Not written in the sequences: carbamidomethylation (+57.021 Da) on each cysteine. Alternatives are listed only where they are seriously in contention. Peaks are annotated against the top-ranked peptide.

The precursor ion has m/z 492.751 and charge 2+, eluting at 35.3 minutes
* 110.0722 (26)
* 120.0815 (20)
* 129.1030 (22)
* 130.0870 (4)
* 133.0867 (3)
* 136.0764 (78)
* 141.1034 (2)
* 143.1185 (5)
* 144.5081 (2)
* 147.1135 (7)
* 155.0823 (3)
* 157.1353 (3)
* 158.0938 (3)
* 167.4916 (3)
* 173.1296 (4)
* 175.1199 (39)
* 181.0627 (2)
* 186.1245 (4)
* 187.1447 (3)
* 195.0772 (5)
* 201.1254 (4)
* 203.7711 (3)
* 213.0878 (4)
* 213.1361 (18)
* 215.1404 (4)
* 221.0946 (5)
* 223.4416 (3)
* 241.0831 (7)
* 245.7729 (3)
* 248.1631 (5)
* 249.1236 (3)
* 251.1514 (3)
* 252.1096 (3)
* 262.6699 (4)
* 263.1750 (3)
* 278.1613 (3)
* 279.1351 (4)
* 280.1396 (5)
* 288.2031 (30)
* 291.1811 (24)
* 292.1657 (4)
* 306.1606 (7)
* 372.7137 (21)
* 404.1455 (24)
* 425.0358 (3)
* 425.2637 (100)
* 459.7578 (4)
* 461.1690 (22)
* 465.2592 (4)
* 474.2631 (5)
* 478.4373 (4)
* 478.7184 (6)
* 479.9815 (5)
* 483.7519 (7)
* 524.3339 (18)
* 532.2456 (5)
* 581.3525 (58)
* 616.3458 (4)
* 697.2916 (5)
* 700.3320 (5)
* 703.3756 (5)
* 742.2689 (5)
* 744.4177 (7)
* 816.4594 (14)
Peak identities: y1 +R at 175.12, y2 +L at 288.20, y3 +H at 425.26, y4 +V at 524.33, y4²⁺ at 262.67, y5 +G at 581.35, y5²⁺ at 291.18, y6 +Y at 744.42, y6²⁺ at 372.71, b2 +(pyro)-QE at 241.08, b3 +Y at 404.15, b4 +G at 461.17, b6 +VH at 697.29, y1-NH3 at 158.09, a2 at 213.09, internal-YG at 221.09, internal-HL at 251.15, Imm-H at 110.07, Imm-Y at 136.08
Peptide call: (pyro)-QEYGVHLR - very strong, 99%
Mods: cyclisation to pyroglutamate on the N-terminus; Chemical formula: C44H65N13O13; Theoretical neutral mass: 983.4825 Da; Protein: Cingulin-like protein 1 (CGNL1, Q0VF96); Protein positions: 13-20; Residues the ladder does not order: Q1-E2

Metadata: The sample is from Homo sapiens. The technique used to fragment the peptides was HCD.